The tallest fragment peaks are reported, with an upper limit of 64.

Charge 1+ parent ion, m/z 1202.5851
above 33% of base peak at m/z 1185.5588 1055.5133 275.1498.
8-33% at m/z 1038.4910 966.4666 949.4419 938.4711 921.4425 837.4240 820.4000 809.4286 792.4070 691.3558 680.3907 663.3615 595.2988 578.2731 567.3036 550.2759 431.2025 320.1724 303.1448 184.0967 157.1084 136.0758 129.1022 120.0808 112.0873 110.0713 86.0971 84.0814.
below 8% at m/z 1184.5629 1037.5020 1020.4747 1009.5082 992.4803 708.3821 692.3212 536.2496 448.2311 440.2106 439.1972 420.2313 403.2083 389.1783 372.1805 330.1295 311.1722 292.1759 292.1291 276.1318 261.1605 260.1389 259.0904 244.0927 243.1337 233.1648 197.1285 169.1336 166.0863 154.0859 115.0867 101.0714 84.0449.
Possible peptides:
1) RYQFIEEAF (65%)
2) RYQFLEEAF (35%)
Measured neutral mass: 1201.578 Da
Matched peaks, taking the likeliest candidate: imm(E-18) at 84.0449; imm(L/I) at 86.0971; imm(Q) at 101.0714; imm(R-17) at 112.0873; imm(F) at 120.0808; imm(Y) at 136.0758; y1 at 166.0863; int(FI-28) at 233.1648; int(IE) at 243.1337; int(EE) at 259.0904; int(FI) at 261.1605; int(QF) at 276.1318; int(YQ) at 292.1291; a2 at 292.1759; b2 at 320.1724; int(EEA) at 330.1295; a3 at 420.2313; int(YQF) at 439.1972; b3 at 448.2311; a4 at 567.3036; b4-17 at 578.2731; b4 at 595.2988; a5 at 680.3907; b5-17 at 691.3558; b5 at 708.3821; a6 at 809.4286; b6-17 at 820.4000; b6 at 837.4240; a7 at 938.4711; b7-17 at 949.4419; b7 at 966.4666; a8 at 1009.5082; b8-17 at 1020.4747; b8 at 1037.5020; p-18 at 1184.5629; p-17 at 1185.5588

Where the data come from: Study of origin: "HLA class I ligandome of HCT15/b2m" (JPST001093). Source species: Homo sapiens. There was no protease digestion in this experiment. These spectra were measured on Q Exactive.